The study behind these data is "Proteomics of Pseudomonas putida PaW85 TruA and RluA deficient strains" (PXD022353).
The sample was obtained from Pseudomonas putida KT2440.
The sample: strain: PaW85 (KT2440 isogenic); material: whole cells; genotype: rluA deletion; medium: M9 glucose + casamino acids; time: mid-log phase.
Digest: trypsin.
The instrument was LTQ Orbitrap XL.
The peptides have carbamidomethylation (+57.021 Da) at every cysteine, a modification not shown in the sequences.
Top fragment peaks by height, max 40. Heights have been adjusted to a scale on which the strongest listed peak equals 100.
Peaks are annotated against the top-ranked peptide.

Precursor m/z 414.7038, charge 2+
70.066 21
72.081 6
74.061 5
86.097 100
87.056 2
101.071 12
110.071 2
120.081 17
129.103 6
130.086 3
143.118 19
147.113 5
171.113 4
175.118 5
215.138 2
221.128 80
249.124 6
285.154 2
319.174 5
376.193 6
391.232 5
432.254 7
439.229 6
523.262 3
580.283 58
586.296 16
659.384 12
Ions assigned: 175.118 = y1 +R, 376.193 = y4 +SGG, 523.262 = y5 +F, 580.283 = y6 +G, 249.124 = b2 +TF, 74.061 = a1, 221.128 = a2, 120.081 = F immonium
What it could be:
  TFGFSGGR, 99%
Mods: none; Molecular formula: C37H53N11O11; Theoretical neutral mass: 827.3926 Da; Precursor mass error: +0.5 ppm; Matched intensity: 44%; Bonds covered: 4 of 7; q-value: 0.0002; Protein: Catalase-peroxidase (katG, Q88GQ0); Order taken from the database: T1-F2, S5-G7